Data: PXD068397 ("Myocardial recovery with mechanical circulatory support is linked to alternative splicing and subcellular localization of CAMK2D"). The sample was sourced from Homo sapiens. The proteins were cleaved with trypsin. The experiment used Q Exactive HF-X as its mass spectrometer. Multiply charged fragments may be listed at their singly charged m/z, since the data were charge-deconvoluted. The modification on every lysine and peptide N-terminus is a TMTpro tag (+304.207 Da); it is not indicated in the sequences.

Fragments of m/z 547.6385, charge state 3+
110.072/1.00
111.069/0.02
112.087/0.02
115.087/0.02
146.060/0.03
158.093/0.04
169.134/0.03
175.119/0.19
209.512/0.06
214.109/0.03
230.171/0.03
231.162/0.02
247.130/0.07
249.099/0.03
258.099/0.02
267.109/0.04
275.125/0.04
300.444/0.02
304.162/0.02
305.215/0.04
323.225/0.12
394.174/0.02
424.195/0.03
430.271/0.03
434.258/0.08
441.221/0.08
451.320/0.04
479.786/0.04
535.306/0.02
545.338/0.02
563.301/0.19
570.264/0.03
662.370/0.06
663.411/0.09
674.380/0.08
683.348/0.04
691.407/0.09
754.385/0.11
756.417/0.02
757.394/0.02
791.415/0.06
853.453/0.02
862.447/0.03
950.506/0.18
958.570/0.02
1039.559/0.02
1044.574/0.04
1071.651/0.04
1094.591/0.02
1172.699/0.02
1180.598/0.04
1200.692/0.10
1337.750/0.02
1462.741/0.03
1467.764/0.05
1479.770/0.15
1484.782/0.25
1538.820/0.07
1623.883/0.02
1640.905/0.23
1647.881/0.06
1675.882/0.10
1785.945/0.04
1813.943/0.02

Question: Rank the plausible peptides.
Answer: RTEPVALEHER (firm, 99%)

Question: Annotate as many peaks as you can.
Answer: immonium H (110.072) | immonium R-NH3 (112.087) | y1-NH3 (158.093) | y1 (175.119) | b1^2 (231.162) | internal EH-H2O (249.099) | internal EH (267.109) | y2 (304.162) | whole tag (305.215) | y3-NH3 (424.195) | y3 (441.221) | b6^2 (479.786) | b2-NH3 (545.338) | y4 (570.264) | a3 (663.411) | b3-NH3 (674.380) | y5 (683.348) | b3 (691.407) | y6 (754.385) | y7 (853.453) | y8 (950.506) | b6 (958.570) | b7 (1071.651) | a8 (1172.699) | y10 (1180.598) | b8 (1200.692) | b9 (1337.750) | precursor (1640.905)

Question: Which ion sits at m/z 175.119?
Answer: Ion y1 is the peak at m/z 175.119: the last residue (R), charge 1+.

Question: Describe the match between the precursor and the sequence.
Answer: -1.8 ppm, based on a calculated m/z of 547.6395.